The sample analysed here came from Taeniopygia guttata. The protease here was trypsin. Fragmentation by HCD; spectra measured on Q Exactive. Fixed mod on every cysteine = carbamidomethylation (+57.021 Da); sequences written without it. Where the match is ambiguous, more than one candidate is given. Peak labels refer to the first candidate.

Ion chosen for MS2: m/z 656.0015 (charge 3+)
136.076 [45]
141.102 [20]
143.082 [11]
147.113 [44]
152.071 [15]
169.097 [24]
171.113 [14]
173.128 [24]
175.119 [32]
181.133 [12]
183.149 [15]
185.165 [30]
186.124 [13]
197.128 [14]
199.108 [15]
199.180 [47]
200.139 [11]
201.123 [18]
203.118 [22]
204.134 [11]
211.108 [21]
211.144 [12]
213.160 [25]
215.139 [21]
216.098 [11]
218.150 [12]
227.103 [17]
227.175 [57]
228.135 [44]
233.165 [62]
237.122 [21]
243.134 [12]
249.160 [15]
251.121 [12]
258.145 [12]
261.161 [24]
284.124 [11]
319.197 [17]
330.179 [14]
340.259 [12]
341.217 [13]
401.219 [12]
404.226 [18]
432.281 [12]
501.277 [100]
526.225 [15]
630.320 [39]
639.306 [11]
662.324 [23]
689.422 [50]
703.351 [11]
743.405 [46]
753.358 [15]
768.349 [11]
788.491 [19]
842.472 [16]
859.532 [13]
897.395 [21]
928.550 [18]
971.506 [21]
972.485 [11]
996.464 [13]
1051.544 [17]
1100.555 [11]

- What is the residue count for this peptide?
  19 amino acid residues.

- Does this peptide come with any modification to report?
  Modifications to report: none.

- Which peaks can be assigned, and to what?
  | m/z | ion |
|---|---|
| 175.119 | y1 +R |
| 404.226 | y4 +ATG |
| 501.277 | y5 +P |
| 630.320 | y6 +E |
| 743.405 | y7 +L |
| 842.472 | y8 +V |
| 971.506 | y9 +E |
| 1100.555 | y10 +E |
| 228.135 | b2 +VQ |
| 753.358 | b8 |
| 211.108 | b2-NH3 |
| 200.139 | a2 |
| 284.124 | internal-PAD |
| 526.225 | internal-PADGGQ |

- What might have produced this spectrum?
  VQPADGGQLEEVLEPATGR
Estimated confidence: 0.99
Next best: none close

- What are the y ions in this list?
  y1, y4, y5, y6, y7, y8, y9 and y10.

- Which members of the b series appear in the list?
  b2 and b8.

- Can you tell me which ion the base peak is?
  m/z 501.277 is y5: the last 5 residues (PATGR), charge 1+.